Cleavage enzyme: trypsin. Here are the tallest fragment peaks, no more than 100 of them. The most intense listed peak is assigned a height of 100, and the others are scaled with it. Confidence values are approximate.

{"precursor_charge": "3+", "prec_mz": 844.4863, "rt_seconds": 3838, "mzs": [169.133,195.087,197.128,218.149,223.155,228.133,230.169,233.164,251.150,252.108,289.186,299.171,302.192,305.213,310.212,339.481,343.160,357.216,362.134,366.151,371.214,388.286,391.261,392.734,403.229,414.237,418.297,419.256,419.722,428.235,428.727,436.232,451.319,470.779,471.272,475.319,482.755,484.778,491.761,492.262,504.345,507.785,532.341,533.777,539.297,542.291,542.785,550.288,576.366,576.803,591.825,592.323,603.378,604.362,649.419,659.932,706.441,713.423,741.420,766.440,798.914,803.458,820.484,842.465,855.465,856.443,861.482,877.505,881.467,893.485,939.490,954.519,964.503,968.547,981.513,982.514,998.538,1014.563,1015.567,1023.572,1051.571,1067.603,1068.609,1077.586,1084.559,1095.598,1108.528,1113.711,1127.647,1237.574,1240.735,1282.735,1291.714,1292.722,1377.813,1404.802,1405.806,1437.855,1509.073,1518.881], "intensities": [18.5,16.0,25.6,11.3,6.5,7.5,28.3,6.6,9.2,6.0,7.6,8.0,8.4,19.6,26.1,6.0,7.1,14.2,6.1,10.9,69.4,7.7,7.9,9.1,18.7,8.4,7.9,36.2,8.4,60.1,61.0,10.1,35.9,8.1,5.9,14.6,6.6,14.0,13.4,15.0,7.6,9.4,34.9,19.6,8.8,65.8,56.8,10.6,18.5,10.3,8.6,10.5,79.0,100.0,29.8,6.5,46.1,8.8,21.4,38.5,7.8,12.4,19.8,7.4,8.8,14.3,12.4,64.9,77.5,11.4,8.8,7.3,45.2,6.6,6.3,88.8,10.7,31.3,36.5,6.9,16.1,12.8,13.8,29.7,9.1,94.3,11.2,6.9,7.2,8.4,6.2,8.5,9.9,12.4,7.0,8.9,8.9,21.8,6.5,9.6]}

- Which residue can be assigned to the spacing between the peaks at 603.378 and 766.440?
  Measured gap 163.062 versus residue mass 163.063: a match to tyrosine (Y).

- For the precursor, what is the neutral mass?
  2530.437 Da, calculated as (m/z − 1.00728) × 3.

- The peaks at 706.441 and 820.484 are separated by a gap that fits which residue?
  The residue matching the gap of 114.043 is asparagine (N), residue mass 114.043.

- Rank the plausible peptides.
    [TMTpro]-NLAYDTLPVLIHGNGPTK[TMTpro], probability 99%

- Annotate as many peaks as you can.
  [(305.213, "cleaved tag"), (310.212, "int. LPV"), (366.151, "int. HGNG"), (391.261, "a1"), (419.256, "b1"), (451.319, "y1"), (504.345, "a2"), (507.785, "y7++"), (532.341, "b2"), (603.378, "b3"), (649.419, "y3"), (706.441, "y4"), (766.440, "b4"), (803.458, "y5-NH3"), (820.484, "y5"), (877.505, "y6"), (881.467, "b5"), (954.519, "a6"), (964.503, "b6-H2O"), (982.514, "b6"), (1014.563, "y7"), (1015.567, "y7 iso1"), (1067.603, "a7"), (1068.609, "a7 iso1"), (1077.586, "b7-H2O"), (1095.598, "b7"), (1127.647, "y8"), (1240.735, "y9"), (1291.714, "b9"), (1292.722, "b9 iso1"), (1404.802, "b10"), (1405.806, "b10 iso1")]